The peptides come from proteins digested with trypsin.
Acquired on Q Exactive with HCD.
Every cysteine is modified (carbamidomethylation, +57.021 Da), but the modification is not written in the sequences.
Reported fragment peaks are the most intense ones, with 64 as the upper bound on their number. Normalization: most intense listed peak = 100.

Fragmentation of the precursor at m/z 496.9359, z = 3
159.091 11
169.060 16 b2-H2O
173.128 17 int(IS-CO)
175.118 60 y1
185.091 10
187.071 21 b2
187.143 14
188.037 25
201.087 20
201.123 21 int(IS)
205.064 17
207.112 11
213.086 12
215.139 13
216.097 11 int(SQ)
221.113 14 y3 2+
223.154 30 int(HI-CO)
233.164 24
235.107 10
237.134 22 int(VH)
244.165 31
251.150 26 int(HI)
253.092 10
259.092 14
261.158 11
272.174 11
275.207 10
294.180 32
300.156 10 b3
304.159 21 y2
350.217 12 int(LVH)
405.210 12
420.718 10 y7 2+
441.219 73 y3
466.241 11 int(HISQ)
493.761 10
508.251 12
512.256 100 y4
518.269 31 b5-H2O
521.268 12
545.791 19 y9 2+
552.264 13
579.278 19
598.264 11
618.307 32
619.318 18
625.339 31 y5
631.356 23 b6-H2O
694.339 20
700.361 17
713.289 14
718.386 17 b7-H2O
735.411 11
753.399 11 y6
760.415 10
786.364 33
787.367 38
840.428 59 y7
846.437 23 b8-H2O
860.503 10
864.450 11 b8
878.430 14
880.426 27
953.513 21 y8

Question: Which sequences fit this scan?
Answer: EGLVHISQIAHER
P(correct): 99%

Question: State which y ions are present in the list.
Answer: y1, y2, y3, y4, y5, y6, y7, y8 and y9.

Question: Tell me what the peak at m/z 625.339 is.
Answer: The signal at m/z 625.339 corresponds to y5, namely the last 5 residues (IAHER), charge 1+.